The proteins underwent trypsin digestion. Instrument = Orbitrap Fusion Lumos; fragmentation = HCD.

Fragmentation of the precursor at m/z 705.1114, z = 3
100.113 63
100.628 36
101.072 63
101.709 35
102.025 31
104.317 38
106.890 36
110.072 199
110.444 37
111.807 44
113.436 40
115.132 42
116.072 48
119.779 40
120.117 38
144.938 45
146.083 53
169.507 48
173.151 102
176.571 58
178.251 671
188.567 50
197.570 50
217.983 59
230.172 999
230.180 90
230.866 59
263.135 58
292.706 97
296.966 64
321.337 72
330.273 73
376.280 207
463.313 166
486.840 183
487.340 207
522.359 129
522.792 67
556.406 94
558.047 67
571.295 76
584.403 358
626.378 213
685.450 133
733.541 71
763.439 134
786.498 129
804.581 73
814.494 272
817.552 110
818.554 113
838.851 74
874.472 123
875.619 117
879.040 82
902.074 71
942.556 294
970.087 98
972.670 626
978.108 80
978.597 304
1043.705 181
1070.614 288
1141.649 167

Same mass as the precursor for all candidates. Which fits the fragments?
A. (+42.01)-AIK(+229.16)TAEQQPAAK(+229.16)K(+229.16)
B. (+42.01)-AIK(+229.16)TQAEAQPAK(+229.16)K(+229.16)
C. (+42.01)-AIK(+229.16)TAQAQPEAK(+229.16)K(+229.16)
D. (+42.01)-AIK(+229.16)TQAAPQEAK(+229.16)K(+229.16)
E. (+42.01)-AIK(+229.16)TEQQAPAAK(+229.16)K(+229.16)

E fits best. The matched b and y ions number 10 for A, 6 for B, 6 for C, 6 for D and 15 for E.

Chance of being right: 0.99
Annotation: 376.280 is y1, 733.541 is y2, 804.581 is y3, 875.619 is y4, 972.670 is y5, 486.840 is y5++, 1043.705 is y6, 522.359 is y6++, 584.403 is b3, 292.706 is b3++, 685.450 is b4, 814.494 is b5, 942.556 is b6, 1070.614 is b7, 1141.649 is b8, 556.406 is a3, 786.498 is a5, 101.072 is imm Q, 230.172 is whole tag, 487.340 is y5++ isotope